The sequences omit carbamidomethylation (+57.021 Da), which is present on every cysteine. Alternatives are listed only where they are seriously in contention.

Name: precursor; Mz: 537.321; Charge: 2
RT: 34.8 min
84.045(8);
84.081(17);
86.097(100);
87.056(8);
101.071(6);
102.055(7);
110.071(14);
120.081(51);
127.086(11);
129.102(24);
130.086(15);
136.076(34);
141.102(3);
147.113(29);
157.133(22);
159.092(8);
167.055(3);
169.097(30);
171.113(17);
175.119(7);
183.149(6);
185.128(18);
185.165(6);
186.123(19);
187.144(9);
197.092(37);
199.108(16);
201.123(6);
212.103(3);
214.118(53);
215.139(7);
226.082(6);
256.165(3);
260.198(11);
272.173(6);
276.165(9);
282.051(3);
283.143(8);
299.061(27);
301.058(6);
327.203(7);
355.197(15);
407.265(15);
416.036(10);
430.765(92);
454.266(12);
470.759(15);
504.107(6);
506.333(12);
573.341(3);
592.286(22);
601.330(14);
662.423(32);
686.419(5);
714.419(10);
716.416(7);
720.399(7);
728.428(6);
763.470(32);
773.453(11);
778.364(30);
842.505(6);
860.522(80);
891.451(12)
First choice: VNPTGVVFLK (prob. 0.99)
Modified residues: none | Formula: C51H84N12O13 | Theoretical neutral mass: 1072.6281 Da | Matched intensity: 63% | Backbone bonds with an ion: 7 of 9 | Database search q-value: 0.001
Peaks accounted for: immonium L/I (86.097); y8++ (430.765); y8 (860.522); b2 (214.118); immonium F (120.081); b2-NH3 (197.092); y6 (662.423); y7 (763.470); y1 (147.113); y1-H2O (129.102); a2 (186.123); immonium K-NH3 (84.081); int. PT-CO (171.113); int. PT (199.108); y3 (407.265); y1-NH3 (130.086); int. PTGV (355.197); int. PTGVVF (601.330); y4 (506.333); int. PTGVV (454.266); y2 (260.198); immonium N (87.056); y8-H2O (842.505); int. NP (212.103); int. GVV (256.165)

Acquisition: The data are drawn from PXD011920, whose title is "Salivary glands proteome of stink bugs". Sample details: material: salivary glands (mature females); extract: soluble protein, trypsin digest. Cleavage enzyme: trypsin. The mass spectrometer used for acquisition was Q Exactive Plus.